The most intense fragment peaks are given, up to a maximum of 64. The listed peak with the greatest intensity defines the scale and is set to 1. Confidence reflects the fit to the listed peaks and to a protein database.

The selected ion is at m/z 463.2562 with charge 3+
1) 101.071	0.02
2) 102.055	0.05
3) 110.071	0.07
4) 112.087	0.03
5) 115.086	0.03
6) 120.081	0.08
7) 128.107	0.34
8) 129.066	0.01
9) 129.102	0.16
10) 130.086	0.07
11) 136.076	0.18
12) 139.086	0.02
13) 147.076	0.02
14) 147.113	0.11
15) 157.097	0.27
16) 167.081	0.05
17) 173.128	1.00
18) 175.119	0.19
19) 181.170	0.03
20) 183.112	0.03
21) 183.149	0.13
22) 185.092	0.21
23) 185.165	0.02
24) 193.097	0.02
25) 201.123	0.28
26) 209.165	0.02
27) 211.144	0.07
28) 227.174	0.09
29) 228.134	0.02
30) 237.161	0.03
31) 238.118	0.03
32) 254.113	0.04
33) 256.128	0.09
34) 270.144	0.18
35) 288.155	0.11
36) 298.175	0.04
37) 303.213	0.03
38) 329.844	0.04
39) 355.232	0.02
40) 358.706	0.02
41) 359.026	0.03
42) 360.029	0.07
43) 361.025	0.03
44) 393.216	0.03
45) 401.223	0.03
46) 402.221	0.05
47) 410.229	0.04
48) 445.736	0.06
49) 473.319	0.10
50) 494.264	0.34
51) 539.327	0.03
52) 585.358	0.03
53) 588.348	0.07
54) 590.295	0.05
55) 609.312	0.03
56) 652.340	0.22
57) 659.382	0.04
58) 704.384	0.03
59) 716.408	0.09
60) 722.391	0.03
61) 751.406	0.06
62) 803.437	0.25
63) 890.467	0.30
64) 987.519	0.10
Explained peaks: 175.119 [y1], 303.213 [y2], 473.319 [y4], 237.161 [y4++], 588.348 [y5], 659.382 [y6], 716.408 [y7], 358.706 [y7++], 803.437 [y8], 402.221 [y8++], 890.467 [y9], 445.736 [y9++], 987.519 [y10], 494.264 [y10++], 201.123 [b2], 288.155 [b3], 393.216 [y8-H2O++], 183.112 [b2-H2O], 270.144 [b3-H2O], 173.128 [a2], 101.071 [int(GA-CO)], 129.066 [int(GA)], 157.097 [int(PS-CO)], 167.081 [int(PS-H2O)], 183.149 [int(LP-CO)], 185.092 [int(PS)], 211.144 [int(LP)], 298.175 [int(SLP)], 112.087 [R-NH3 immonium]
Call: SLSLPSSGADAVKR
ID confidence: 0.99
Also possible: none
Formula: C58H102N18O21
Theoretical neutral mass: 1386.7467 Da
Mass error: +0.1 ppm
Intensity explained: 65%
Cleavages seen: 11 of 13
Protein's organism: Saccharomyces cerevisiae

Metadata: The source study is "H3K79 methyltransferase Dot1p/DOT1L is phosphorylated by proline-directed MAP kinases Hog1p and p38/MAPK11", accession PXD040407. The sample is from Saccharomyces cerevisiae. The sample: material: purified Dot1p protein (gel band). Proteolysis was carried out with trypsin. Recorded on Q Exactive HF.